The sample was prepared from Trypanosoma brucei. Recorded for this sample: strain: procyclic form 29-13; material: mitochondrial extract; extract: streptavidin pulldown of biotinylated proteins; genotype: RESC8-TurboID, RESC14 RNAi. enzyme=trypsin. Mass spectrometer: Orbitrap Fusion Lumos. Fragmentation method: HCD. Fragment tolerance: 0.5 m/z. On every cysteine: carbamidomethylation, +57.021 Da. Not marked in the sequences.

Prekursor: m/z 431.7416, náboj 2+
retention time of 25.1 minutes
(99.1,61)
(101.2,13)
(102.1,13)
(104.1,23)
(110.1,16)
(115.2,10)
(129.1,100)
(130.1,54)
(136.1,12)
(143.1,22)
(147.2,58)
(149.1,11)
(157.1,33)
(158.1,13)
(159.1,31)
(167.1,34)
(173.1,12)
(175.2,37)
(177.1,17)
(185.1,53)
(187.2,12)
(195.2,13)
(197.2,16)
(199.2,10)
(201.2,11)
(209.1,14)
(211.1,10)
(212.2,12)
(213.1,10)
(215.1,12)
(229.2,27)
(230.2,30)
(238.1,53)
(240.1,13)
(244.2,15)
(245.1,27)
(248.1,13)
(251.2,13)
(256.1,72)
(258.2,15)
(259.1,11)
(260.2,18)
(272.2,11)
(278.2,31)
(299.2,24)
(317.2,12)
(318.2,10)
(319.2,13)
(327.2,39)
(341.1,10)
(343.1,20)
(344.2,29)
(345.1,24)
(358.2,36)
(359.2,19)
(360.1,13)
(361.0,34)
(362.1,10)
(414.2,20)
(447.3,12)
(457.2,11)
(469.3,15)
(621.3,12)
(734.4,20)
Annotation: 147.2 y1, 278.2 y2, 621.3 y5, 734.4 y6, 129.1 y1-H2O, 260.2 y2-H2O, 469.3 b4-NH3, 101.2 a1, 104.1 Imm-M
Proposed peptide: KLDEVMK, probability 0.90
Mods: none; Precursor mass error: +6.6 ppm; Explained intensity: 20%; Protein's organism: Trypanosoma brucei; Order not shown by the fragments: D3-V5